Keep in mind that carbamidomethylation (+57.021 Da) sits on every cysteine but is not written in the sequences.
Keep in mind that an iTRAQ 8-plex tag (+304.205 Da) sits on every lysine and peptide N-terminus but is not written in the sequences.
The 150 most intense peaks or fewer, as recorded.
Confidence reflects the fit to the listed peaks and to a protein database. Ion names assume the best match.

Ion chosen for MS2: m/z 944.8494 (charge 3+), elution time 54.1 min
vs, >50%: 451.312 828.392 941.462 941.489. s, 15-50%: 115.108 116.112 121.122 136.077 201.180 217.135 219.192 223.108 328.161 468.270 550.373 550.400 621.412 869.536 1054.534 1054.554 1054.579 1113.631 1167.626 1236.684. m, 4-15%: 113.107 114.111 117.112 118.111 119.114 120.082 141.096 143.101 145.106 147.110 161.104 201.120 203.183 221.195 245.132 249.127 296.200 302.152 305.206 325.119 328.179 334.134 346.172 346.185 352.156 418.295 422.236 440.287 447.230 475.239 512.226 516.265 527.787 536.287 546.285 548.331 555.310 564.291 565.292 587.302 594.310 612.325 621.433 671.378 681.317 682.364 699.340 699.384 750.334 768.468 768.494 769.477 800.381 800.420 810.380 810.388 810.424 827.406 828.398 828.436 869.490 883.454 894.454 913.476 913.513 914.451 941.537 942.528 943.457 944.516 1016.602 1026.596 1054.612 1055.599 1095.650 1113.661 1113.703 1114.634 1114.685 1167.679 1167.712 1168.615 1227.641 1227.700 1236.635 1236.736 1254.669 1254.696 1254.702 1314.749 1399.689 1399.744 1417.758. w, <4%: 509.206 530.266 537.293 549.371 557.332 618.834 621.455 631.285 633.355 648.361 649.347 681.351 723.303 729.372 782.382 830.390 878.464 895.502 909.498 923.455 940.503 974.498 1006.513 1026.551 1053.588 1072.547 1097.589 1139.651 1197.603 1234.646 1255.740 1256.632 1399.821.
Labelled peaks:
451.312 → y1
621.433 → y3
768.494 → y4
869.536 → y5
1016.602 → y6
1113.661 → y7
557.332 → y7++
1227.700 → y8
1314.749 → y9
468.270 → b1
555.310 → b2
612.325 → b3
828.398 → b5
941.489 → b6
1054.579 → b7
1167.679 → b8
1254.696 → b9
1417.758 → b10
1095.650 → y7-H2O
548.331 → y7-H2O++
649.347 → y9-NH3++
699.384 → y10-H2O++
594.310 → b3-H2O
681.351 → b4-H2O
810.388 → b5-H2O
1236.684 → b9-H2O
1399.744 → b10-H2O
440.287 → a1
136.077 → imm. Y
113.107 → reporter
114.111 → reporter
115.108 → reporter
116.112 → reporter
117.112 → reporter
118.111 → reporter
119.114 → reporter
121.122 → reporter
Best match: YSGSELLLSYTSNPFTFAVK, probability 99%
Modifications: only the fixed ones
Chemical formula: C118[13C]14H202N28[15N]2O38
Monoisotopic mass: 2831.5207 Da
Precursor error: +2.0 ppm
Measured neutral mass: 2831.526 Da
Residues the ladder does not order: S4-E5, A18-V19

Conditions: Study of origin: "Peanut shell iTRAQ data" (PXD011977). Sample organism: Arachis hypogaea. The peptides come from proteins digested with trypsin. The peptides were measured on TripleTOF 5600.